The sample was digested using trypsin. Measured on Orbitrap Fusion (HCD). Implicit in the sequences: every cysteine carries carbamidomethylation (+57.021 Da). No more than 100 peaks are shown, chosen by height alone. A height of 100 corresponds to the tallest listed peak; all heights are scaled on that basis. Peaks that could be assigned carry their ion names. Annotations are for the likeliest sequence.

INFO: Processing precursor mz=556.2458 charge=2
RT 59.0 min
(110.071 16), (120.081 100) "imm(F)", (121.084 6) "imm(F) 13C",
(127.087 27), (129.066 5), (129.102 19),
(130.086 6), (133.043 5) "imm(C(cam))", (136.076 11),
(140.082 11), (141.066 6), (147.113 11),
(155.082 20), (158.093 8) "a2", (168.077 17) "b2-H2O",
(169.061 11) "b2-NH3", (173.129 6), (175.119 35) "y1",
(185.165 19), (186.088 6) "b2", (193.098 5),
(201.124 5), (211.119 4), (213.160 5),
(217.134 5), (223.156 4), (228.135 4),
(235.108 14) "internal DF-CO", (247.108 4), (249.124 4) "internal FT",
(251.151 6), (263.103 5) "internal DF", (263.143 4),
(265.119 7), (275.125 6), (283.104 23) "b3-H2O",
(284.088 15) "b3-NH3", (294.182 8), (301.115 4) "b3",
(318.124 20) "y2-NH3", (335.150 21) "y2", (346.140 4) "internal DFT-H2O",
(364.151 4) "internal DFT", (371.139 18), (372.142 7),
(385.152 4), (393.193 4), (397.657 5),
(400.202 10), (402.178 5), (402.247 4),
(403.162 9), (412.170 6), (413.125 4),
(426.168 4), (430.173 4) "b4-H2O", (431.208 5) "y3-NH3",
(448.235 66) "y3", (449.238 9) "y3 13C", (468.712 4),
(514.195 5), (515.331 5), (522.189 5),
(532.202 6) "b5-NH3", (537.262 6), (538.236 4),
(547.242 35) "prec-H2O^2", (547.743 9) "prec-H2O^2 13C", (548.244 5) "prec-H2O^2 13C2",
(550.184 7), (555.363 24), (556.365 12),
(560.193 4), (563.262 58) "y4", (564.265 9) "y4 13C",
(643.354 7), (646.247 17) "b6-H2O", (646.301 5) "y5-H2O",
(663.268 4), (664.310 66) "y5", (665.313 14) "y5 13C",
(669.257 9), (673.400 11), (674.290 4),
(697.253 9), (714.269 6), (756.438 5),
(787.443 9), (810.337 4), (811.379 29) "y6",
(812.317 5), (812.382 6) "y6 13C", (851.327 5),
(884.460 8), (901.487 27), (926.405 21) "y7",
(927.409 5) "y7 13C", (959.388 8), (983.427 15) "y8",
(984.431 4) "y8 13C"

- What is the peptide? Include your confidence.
  QGDFTDLCR
Confidence: 99%
Not ruled out: none found

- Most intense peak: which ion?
  For m/z 120.081, the assignment is imm(F): the immonium ion of phenylalanine.